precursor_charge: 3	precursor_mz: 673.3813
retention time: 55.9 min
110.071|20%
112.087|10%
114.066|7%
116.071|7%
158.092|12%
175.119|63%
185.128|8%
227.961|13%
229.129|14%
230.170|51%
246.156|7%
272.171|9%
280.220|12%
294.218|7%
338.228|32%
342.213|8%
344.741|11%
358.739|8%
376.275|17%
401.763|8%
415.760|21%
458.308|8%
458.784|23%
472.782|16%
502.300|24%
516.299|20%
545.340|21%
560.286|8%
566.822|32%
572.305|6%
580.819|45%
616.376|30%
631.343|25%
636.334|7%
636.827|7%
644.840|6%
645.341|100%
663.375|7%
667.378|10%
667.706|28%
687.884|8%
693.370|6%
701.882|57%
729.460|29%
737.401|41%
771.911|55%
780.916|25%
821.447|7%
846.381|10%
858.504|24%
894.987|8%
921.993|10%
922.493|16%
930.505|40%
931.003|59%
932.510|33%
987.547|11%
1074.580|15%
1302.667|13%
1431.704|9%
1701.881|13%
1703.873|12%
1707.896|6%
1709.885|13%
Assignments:
175.12  y_1 +R
246.16  y_2 +A
458.31  y_4 +VI
545.34  y_5 +S
616.38  y_6 +A
729.46  y_7 +L
858.50  y_8 +E
987.55  y_9 +E
1074.58  y_10 +S
1302.67  y_12 +NN
1431.70  y_13 +E
294.22  b_1 2+ +[TMT6plex]-K[TMT6plex]
358.74  b_2 2+ +E
415.76  b_3 2+ +N
472.78  b_4 2+ +N
516.30  b_5 2+ +S
580.82  b_6 2+ +E
645.34  b_7 2+ +E
701.88  b_8 2+ +L
737.40  b_9 2+ +A
780.92  b_10 2+ +S
158.09  y_1-NH3
229.13  y_2-NH3
342.21  y_3-NH3
572.31  b_6-NH3 2+
636.33  b_7-H2O 2+
636.83  b_7-NH3 2+
693.37  b_8-NH3 2+
771.91  b_10-H2O 2+
821.45  b_11-H2O 2+
667.38  parent-H2O 3+
667.71  parent-NH3 3+
185.13  internal LA
112.09  R-NH3 immonium
230.17  intact tag
Putative peptide: [TMT6plex]-K[TMT6plex]ENNSEELASVIAR
P(correct): 99%
Alternative assignments: nothing close
PTMs: a TMT 6/10/11-plex tag on the N-terminus and a TMT 6/10/11-plex tag on K1; Chemical formula: C80[13C]8H150N22[15N]2O29; Calculated mass: 2017.1210 Da; Backbone bonds with an ion: 12 of 13; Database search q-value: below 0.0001; Protein match: Ankyrin repeat domain-containing protein 49 (Ankrd49, Q9V3Y0); Protein positions: 178-191; Measured neutral mass: 2017.122 Da

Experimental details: The sample was obtained from Drosophila melanogaster. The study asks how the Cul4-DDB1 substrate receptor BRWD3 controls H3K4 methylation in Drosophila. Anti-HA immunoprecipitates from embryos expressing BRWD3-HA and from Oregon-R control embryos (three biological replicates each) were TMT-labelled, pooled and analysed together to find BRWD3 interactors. Recorded for this sample: material: embryos; time: 18-24 h after egg laying; extract: anti-HA immunoprecipitation; mixed conditions: BRWD3-HA IP and Oregon-R control IP, 3 replicates each. Digestion protease: trypsin. Setup: Orbitrap Fusion, HCD.